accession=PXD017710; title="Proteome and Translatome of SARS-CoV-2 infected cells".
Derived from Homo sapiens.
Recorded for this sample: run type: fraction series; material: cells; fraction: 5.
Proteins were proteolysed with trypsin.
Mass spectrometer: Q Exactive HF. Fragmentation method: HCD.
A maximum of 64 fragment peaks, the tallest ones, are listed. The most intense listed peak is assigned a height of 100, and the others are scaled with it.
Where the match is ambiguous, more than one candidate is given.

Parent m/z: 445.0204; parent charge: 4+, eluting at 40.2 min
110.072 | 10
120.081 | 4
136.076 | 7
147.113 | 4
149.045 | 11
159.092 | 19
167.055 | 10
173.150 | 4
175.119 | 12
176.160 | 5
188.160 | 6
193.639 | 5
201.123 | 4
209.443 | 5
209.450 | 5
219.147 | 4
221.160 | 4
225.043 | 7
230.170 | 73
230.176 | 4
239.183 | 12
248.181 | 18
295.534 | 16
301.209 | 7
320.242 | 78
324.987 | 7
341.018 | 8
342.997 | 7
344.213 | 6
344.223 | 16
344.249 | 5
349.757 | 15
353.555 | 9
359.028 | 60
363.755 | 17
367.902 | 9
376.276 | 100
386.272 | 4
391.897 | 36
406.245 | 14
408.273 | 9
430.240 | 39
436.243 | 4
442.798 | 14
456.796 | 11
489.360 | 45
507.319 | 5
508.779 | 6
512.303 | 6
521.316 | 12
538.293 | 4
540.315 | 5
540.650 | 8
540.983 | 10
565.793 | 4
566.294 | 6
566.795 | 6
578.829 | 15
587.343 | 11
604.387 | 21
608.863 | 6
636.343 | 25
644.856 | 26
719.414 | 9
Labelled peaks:
m/z 159.092: imm(W)
m/z 193.639: b1++
m/z 230.170: cleaved tag
m/z 353.555: b4+++
m/z 363.755: b2-NH3++
m/z 376.276: y1
m/z 386.272: b1
m/z 391.897: b5+++
m/z 430.240: b6+++
m/z 456.796: b3-NH3++
m/z 489.360: y2
m/z 521.316: b4-NH3++
m/z 578.829: b5-NH3++
m/z 587.343: b5++
m/z 604.387: y3
m/z 636.343: b6-NH3++
m/z 644.856: b6++
m/z 719.414: y4
Suggested sequence: [TMT6plex]-RK[TMT6plex]WEDDLK[TMT6plex]
How sure: high
Also possible: none close
Elemental formula: C72[13C]12H136N17[15N]3O21
Bonds covered: 5 of 7
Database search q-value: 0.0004
Protein match: Protein phosphatase 1 regulatory subunit 12A (PPP1R12A, O14974)
Precursor neutral mass: 1776.052 Da
Order not shown by the fragments: K2-E4